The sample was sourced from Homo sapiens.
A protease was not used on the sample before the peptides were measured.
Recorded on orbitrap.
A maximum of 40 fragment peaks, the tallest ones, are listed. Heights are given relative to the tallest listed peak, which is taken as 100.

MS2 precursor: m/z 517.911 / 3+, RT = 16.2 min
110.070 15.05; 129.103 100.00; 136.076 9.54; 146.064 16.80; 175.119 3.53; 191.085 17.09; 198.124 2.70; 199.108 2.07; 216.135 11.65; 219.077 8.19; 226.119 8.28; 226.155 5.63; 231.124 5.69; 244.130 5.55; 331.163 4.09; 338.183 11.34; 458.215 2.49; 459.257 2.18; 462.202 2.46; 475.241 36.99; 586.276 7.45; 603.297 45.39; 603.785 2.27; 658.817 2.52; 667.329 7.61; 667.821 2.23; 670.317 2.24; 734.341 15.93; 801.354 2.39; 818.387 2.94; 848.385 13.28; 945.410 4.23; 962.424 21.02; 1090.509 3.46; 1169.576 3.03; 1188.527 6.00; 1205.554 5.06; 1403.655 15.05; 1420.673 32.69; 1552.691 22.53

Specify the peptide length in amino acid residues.
12 residues in total.

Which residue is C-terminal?
Tyrosine (Y)

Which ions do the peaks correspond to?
{"603.297": "y(4)", "475.241": "y(3)", "1420.673": "y(11)", "962.424": "y(7)", "191.085": "a(2)", "734.341": "y(5)", "110.070": "immonium H", "1403.655": "y(11)-NH3", "848.385": "y(6)", "216.135": "internal-SK", "338.183": "y(2)", "136.076": "immonium Y", "219.077": "b(2)", "667.329": "y(10)++", "586.276": "y(4)-NH3", "1188.527": "y(9)-NH3", "244.130": "internal-KD", "1205.554": "y(9)", "945.410": "y(7)-NH3", "331.163": "internal-SKD", "1090.509": "y(8)", "818.387": "b(7)", "198.124": "internal-SK-H2O", "658.817": "y(10)-NH3++", "458.215": "y(3)-NH3", "462.202": "b(4)", "801.354": "b(7)-NH3", "459.257": "internal-SKDK"}

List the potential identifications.
MSKDKNNMQHRY 99%

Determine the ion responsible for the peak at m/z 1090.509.
The peak at m/z 1090.509 comes from y(8), that is, the last 8 residues (KNNMQHRY), charge 1+.